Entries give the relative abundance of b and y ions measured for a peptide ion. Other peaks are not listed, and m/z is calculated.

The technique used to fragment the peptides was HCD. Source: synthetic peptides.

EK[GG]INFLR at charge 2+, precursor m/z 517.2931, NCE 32
	ion 175.119: 20 [y1]
	ion 288.203: 19 [y2]
	ion 372.188: 6 [b2]
	ion 435.271: 26 [y3]
	ion 452.772: 4 [y6^2]
	ion 485.272: 3 [b3]
	ion 549.314: 79 [y4]
	ion 662.398: 100 [y5]
	ion 904.536: 2 [y6]

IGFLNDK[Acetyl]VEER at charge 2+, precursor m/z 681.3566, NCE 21
	ion 171.113: 6 [b2]
	ion 175.119: 11 [y1]
	ion 304.162: 18 [y2]
	ion 318.181: 48 [b3]
	ion 431.265: 22 [b4]
	ion 433.204: 40 [y3]
	ion 522.770: 19 [y8^2]
	ion 532.273: 24 [y4]
	ion 545.308: 9 [b5]
	ion 596.304: 80 [y9^2]
	ion 624.815: 30 [y10^2]
	ion 660.335: 15 [b6]
	ion 702.378: 27 [y5]
	ion 817.405: 39 [y6]
	ion 830.441: 6 [b7]
	ion 929.509: 15 [b8]
	ion 931.448: 100 [y7]
	ion 1044.532: 39 [y8]
	ion 1058.552: 13 [b9]
	ion 1187.594: 8 [b10]
	ion 1191.600: 7 [y9]
	ion 1248.622: 19 [y10]

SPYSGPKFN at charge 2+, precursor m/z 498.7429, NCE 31
	ion 133.061: 24 [y1]
	ion 185.092: 62 [b2]
	ion 280.129: 16 [y2]
	ion 348.155: 22 [b3]
	ion 435.187: 9 [b4]
	ion 455.227: 50 [y8^2]
	ion 505.277: 36 [y4]
	ion 562.298: 57 [y5]
	ion 649.330: 100 [y6]
	ion 812.394: 95 [y7]

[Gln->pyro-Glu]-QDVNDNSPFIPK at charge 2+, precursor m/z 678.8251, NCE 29
	ion 147.113: 8 [y1]
	ion 244.166: 100 [y2]
	ion 326.135: 4 [b3]
	ion 357.250: 5 [y3]
	ion 440.178: 3 [b4]
	ion 555.205: 8 [b5]
	ion 601.371: 9 [y5]
	ion 669.247: 3 [b6]
	ion 688.403: 7 [y6]
	ion 756.279: 27 [b7]
	ion 802.446: 6 [y7]
	ion 917.473: 7 [y8]
	ion 1000.401: 2 [b9]
	ion 1031.516: 3 [y9]

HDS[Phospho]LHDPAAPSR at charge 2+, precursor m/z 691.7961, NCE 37
	ion 175.119: 10 [y1]
	ion 253.093: 31 [b2]
	ion 359.204: 10 [y3]
	ion 420.091: 2 [b3]
	ion 425.712: 3 [y8^2]
	ion 430.241: 4 [y4]
	ion 598.331: 100 [y6]
	ion 713.358: 10 [y7]
	ion 785.261: 4 [b6]
	ion 850.417: 9 [y8]
	ion 963.501: 7 [y9]

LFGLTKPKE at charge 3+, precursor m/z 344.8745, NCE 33
	ion 251.155: 6 [y4^2]
	ion 261.160: 6 [b2]
	ion 276.155: 29 [y2]
	ion 301.679: 8 [y5^2]
	ion 318.181: 9 [b3]
	ion 373.208: 9 [y3]
	ion 386.732: 4 [y7^2]
	ion 501.303: 100 [y4]
	ion 602.351: 39 [y5]
	ion 715.435: 7 [y6]
	ion 772.456: 26 [y7]

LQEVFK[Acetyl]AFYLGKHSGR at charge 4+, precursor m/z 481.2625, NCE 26
	ion 228.619: 3 [y4^2]
	ion 242.150: 16 [b2]
	ion 319.172: 5 [y3]
	ion 321.178: 8 [y6^2]
	ion 355.526: 8 [y9^3]
	ion 371.193: 11 [b3]
	ion 377.720: 19 [y7^2]
	ion 379.205: 4 [y10^3]
	ion 394.221: 12 [b6^2]
	ion 429.740: 2 [b7^2]
	ion 435.907: 9 [y11^3]
	ion 456.231: 15 [y4]
	ion 459.251: 41 [y8^2]
	ion 470.261: 17 [b4]
	ion 484.930: 24 [y12^3]
	ion 517.953: 3 [y13^3]
	ion 532.785: 58 [y9^2]
	ion 560.967: 2 [y14^3]
	ion 568.304: 100 [y10^2]
	ion 584.326: 3 [y5]
	ion 603.653: 1 [y15^3]
	ion 617.329: 15 [b5]
	ion 641.348: 20 [y6]
	ion 653.357: 26 [y11^2]
	ion 726.891: 18 [y12^2]
	ion 754.432: 9 [y7]
	ion 776.425: 3 [y13^2]
	ion 787.435: 4 [b6]
	ion 858.472: 4 [b7]
	ion 917.495: 5 [y8]

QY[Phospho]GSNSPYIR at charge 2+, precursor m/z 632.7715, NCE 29
	ion 175.119: 41 [y1]
	ion 288.203: 24 [y2]
	ion 372.096: 17 [b2]
	ion 429.117: 4 [b3]
	ion 451.266: 13 [y3]
	ion 548.319: 100 [y4]
	ion 630.192: 2 [b5]
	ion 635.351: 52 [y5]
	ion 717.224: 1 [b6]
	ion 749.394: 28 [y6]
	ion 836.426: 16 [y7]
	ion 893.448: 64 [y8]
	ion 1136.477: 16 [y9]

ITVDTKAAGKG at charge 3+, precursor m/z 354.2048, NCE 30
	ion 204.134: 16 [y2]
	ion 215.139: 18 [b2]
	ion 261.156: 26 [y3]
	ion 266.166: 9 [y6^2]
	ion 316.690: 33 [y7^2]
	ion 332.193: 31 [y4]
	ion 374.203: 27 [y8^2]
	ion 403.230: 60 [y5]
	ion 423.738: 21 [y9^2]
	ion 429.240: 5 [b9^2]
	ion 474.261: 17 [y10^2]
	ion 531.325: 21 [y6]
	ion 632.373: 35 [y7]
	ion 747.400: 100 [y8]
	ion 846.468: 5 [y9]

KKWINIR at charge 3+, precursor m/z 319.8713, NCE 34
	ion 129.102: 51 [b2^2]
	ion 175.119: 100 [y1]
	ion 288.203: 80 [y2]
	ion 402.246: 84 [y3]
	ion 415.256: 3 [y6^2]
	ion 443.277: 9 [b3]
	ion 515.330: 21 [y4]
	ion 701.409: 13 [y5]

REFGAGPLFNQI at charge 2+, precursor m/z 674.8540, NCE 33
	ion 132.102: 2 [y1]
	ion 260.160: 8 [y2]
	ion 286.151: 4 [b2]
	ion 309.653: 3 [b6^2]
	ion 358.180: 13 [b7^2]
	ion 374.203: 4 [y3]
	ion 414.722: 2 [b8^2]
	ion 433.219: 4 [b3]
	ion 488.256: 3 [b9^2]
	ion 490.241: 4 [b4]
	ion 521.272: 1 [y4]
	ion 545.277: 2 [b10^2]
	ion 561.278: 17 [b5]
	ion 609.307: 11 [b11^2]
	ion 618.299: 65 [b6]
	ion 715.352: 4 [b7]
	ion 731.409: 1 [y6]
	ion 788.430: 1 [y7]
	ion 828.436: 100 [b8]
	ion 975.505: 49 [b9]
	ion 1089.548: 31 [b10]
	ion 1217.606: 5 [b11]

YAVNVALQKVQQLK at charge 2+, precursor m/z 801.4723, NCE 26
	ion 147.113: 10 [y1]
	ion 235.108: 32 [b2]
	ion 260.197: 14 [y2]
	ion 334.176: 15 [b3]
	ion 388.255: 10 [y3]
	ion 448.219: 31 [b4]
	ion 516.314: 22 [y4]
	ion 528.332: 7 [y9^2]
	ion 547.287: 27 [b5]
	ion 577.866: 5 [y10^2]
	ion 607.848: 1 [b11^2]
	ion 615.382: 19 [y5]
	ion 618.325: 14 [b6]
	ion 634.888: 48 [y11^2]
	ion 671.878: 9 [b12^2]
	ion 684.422: 60 [y12^2]
	ion 719.941: 18 [y13^2]
	ion 728.420: 6 [b13^2]
	ion 731.409: 10 [b7]
	ion 743.477: 27 [y6]
	ion 859.467: 11 [b8]
	ion 871.536: 35 [y7]
	ion 984.620: 46 [y8]
	ion 987.562: 5 [b9]
	ion 1055.657: 100 [y9]
	ion 1086.631: 18 [b10]
	ion 1154.726: 22 [y10]
	ion 1214.689: 11 [b11]
	ion 1268.769: 23 [y11]
	ion 1342.748: 9 [b12]
	ion 1367.837: 4 [y12]
	ion 1455.832: 6 [b13]

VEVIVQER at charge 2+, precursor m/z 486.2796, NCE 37
	ion 175.119: 24 [y1]
	ion 229.118: 100 [b2]
	ion 304.162: 6 [y2]
	ion 328.187: 13 [b3]
	ion 432.220: 21 [y3]
	ion 441.271: 1 [b4]
	ion 531.289: 66 [y4]
	ion 644.373: 68 [y5]
	ion 743.441: 88 [y6]
	ion 872.484: 22 [y7]

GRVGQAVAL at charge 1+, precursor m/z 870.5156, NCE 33
	ion 214.130: 83 [b2]
	ion 370.220: 75 [b4]
	ion 498.278: 58 [b5]
	ion 569.315: 58 [b6]
	ion 668.384: 100 [b7]
	ion 739.421: 92 [b8]